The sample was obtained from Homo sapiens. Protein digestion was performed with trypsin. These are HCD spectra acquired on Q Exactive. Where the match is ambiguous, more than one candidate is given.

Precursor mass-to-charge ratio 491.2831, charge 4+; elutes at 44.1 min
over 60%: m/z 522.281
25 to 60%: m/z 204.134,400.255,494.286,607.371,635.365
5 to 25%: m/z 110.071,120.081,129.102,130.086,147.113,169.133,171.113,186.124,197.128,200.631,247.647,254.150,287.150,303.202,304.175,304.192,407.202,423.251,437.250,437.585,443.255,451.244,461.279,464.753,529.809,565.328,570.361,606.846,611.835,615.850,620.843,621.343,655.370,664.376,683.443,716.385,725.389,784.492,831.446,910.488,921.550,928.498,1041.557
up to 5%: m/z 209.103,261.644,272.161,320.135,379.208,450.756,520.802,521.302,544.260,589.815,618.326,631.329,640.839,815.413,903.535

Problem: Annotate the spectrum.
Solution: imm H = 110.071; imm F = 120.081; y1-H2O = 129.102; y1-NH3 = 130.086; y1 = 147.113; int(PV-CO) = 169.133; int(LG) = 171.113; y2-H2O = 186.124; int(PV) = 197.128; y4^2+ = 200.631; y2 = 204.134; int(AH) = 209.103; int(PVG) = 254.150; b4^2+ = 261.644; int(TLG) = 272.161; b2-NH3 = 287.150; y3 = 303.202; b2 = 304.175; y4 = 400.255; int(PTAH) = 407.202; a3 = 423.251; y13^3+ = 443.255; b3 = 451.244; y9^2+ = 461.279; a4 = 494.286; y10-H2O^2+ = 520.802; y10-H2O^2+ iso1 = 521.302; b4 = 522.281; y10^2+ = 529.809; int(PTAHH) = 544.260; y11^2+ = 565.328; y6 = 570.361; b10^2+ = 589.815; y12-H2O^2+ = 606.846; a5 = 607.371; y12^2+ = 615.850; b11-H2O^2+ = 631.329; b5 = 635.365; y13-H2O^2+ = 655.370; y13^2+ = 664.376; y7 = 683.443; b13-H2O^2+ = 716.385; b13^2+ = 725.389; y8 = 784.492; y9-H2O = 903.535; y9 = 921.550; b9 = 1041.557

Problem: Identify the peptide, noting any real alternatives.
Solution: FRFALPTAHHTLGLPVGK
Confidence: 99%